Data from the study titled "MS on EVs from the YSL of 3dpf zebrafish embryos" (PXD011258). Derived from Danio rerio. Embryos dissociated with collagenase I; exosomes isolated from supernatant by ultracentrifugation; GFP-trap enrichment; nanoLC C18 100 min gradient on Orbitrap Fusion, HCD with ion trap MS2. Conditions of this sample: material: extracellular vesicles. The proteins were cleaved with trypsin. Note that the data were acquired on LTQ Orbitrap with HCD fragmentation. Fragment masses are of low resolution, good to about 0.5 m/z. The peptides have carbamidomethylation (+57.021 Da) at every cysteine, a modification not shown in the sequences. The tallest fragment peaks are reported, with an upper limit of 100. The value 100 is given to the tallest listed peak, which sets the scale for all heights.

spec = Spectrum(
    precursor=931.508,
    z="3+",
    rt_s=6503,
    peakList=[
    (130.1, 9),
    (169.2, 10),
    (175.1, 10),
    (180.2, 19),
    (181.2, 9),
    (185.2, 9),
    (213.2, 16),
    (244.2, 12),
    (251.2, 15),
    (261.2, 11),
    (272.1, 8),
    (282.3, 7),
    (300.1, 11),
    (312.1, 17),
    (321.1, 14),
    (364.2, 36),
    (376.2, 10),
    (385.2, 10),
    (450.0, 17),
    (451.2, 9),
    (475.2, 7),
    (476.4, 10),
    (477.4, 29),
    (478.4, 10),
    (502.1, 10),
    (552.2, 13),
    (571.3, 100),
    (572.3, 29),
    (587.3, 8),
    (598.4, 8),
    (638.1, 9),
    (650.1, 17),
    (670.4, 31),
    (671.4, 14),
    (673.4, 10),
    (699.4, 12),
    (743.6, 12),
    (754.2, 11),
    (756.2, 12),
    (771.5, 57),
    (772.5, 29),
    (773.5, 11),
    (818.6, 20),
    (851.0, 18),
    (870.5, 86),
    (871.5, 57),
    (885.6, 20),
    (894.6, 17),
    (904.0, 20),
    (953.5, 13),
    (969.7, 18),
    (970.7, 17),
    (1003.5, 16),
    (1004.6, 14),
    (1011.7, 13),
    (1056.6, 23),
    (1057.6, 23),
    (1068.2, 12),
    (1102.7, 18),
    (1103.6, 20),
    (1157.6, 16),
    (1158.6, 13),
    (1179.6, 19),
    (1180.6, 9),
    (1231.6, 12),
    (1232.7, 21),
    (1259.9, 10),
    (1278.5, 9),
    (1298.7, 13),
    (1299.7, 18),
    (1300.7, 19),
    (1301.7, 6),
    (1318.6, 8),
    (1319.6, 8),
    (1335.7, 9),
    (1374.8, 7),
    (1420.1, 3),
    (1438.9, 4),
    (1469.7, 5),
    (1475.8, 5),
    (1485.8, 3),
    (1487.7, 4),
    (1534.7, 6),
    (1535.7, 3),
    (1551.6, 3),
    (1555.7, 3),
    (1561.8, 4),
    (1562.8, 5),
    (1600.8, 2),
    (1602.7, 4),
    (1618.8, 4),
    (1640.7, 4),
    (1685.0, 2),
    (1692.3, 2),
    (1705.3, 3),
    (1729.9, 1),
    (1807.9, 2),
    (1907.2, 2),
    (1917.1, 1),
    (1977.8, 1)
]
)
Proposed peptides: {"LHILPVDSQVESTDTTSVVTVPVSLR": "99%"}
Mods: none | Elemental formula: C122H206N32O42 | Calculated monoisotopic mass: 2791.4967 Da | Intensity explained: 50% | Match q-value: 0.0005 | Protein: Titin isoform X1 (ttn.2, A0AC58GHF7) | Protein positions: 14554-14579 | Precursor neutral mass: 2791.502 Da | Residues the ladder does not order: L1-H2, P5-V6, D7-Q9, T13-D14, P22-L25
Peak identities: 175.1 -> y1 | 251.2 -> b2 | 364.2 -> b3 | 477.4 -> b4 | 478.4 -> b4 isotope | 571.3 -> y5 | 572.3 -> y5 isotope | 670.4 -> y6 | 671.4 -> y6 isotope | 673.4 -> b6 | 771.5 -> y7 | 772.5 -> y7 isotope | 818.6 -> b15 2+ | 870.5 -> y8 | 871.5 -> y8 isotope | 969.7 -> y9 | 1003.5 -> b9 | 1011.7 -> b19 2+ | 1056.6 -> y10 | 1102.7 -> b10 | 1157.6 -> y11 | 1231.6 -> b11 | 1300.7 -> b12-H2O or b25-H2O 2+ | 1318.6 -> b12 | 1319.6 -> b12 isotope | 1534.7 -> b14 | 1535.7 -> b14 isotope | 1561.8 -> y15 | 1618.8 -> b15-NH3